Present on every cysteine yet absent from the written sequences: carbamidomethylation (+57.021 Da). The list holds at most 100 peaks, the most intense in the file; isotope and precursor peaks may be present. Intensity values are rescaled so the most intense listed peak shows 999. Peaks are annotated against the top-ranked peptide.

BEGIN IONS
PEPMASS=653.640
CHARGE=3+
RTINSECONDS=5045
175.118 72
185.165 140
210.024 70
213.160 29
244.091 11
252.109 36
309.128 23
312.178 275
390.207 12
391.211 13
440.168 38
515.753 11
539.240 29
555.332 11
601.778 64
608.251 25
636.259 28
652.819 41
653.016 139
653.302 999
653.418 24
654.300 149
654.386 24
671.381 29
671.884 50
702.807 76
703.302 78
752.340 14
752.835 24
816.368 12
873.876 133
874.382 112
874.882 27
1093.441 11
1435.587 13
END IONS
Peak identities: 175.118 -> y1; 185.165 -> a2; 213.160 -> b2; 244.091 -> internal DQ; 312.178 -> y2; 515.753 -> y7^2; 601.778 -> y9^2; 702.807 -> y11^2; 703.302 -> y11^2 iso1; 752.340 -> y12^2; 752.835 -> y12^2 iso1; 816.368 -> y13^2; 873.876 -> y14^2; 874.382 -> y14^2 iso1; 874.882 -> y14^2 iso2
Matches:
- VLDQVSDGDFYRHDHR [99%]
Molecular formula: C84H123N27O28 | Monoisotopic mass: 1957.9031 Da | Explained intensity: 38% | Bonds covered: 8 of 15 | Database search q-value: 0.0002 | Stretches of unproven order: V1-L2, S6-D7, G8-D9, F10-D14

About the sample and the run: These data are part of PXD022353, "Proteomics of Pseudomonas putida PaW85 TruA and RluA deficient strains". Organism: Pseudomonas putida KT2440. The digesting enzyme was trypsin. Source instrument: LTQ Orbitrap XL.